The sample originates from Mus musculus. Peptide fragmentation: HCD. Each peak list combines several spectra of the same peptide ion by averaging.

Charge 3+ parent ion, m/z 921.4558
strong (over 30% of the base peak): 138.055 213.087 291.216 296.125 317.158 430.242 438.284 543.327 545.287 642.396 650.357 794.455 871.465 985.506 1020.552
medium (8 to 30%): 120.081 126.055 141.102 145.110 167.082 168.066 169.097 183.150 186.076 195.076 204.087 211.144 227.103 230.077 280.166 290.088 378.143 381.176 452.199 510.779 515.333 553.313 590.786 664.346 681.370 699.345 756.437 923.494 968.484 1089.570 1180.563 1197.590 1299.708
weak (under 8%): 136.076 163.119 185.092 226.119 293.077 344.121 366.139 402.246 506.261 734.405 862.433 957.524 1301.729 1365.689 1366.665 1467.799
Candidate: [iTRAQ4plex]-GDLLVNDNPDPAPLS[Phospho]PELQDFK[iTRAQ4plex] 99%
Modified residues: an iTRAQ 4-plex tag on the N-terminus, phosphorylation on S15 and an iTRAQ 4-plex tag on K22
Theoretical neutral mass: 2761.3455 Da
Share of listed intensity explained: 79%
Cleavages seen: 16 of 21
From protein: Zinc finger transcription factor Trps1 (Trps1, Q925H1)
Residues whose order the peaks leave open: G1-D2, P9-D10, P11-A12, P13-S15
Peaks accounted for: [(291.22, "y1"), (438.28, "y2"), (553.31, "y3"), (681.37, "y4"), (794.46, "y5"), (923.49, "y6"), (1020.55, "y7"), (510.78, "y7++"), (699.35, "y10++"), (317.16, "b2"), (430.24, "b3"), (543.33, "b4"), (642.40, "b5"), (756.44, "b6"), (871.47, "b7"), (985.51, "b8"), (1197.59, "b10"), (1365.69, "b12"), (664.35, "y4-NH3"), (1089.57, "y8-H3PO4"), (545.29, "y8-H3PO4++"), (1299.71, "y10-H3PO4"), (650.36, "y10-H3PO4++"), (1467.80, "y12-H3PO4"), (734.41, "y12-H3PO4++"), (968.48, "b8-NH3"), (1180.56, "b10-NH3"), (402.25, "a3"), (515.33, "a4"), (957.52, "a8"), (141.10, "int(PA-CO)"), (169.10, "int(PA)"), (183.15, "int(PL-CO)"), (185.09, "int(PD-CO)"), (211.14, "int(PL)"), (213.09, "int(PD)"), (227.10, "int(PE)"), (230.08, "int(ND)"), (344.12, "int(NDN)"), (378.14, "int(PLS[Phospho])"), (381.18, "int(PDPA)"), (120.08, "imm(F)"), (145.11, "whole tag")]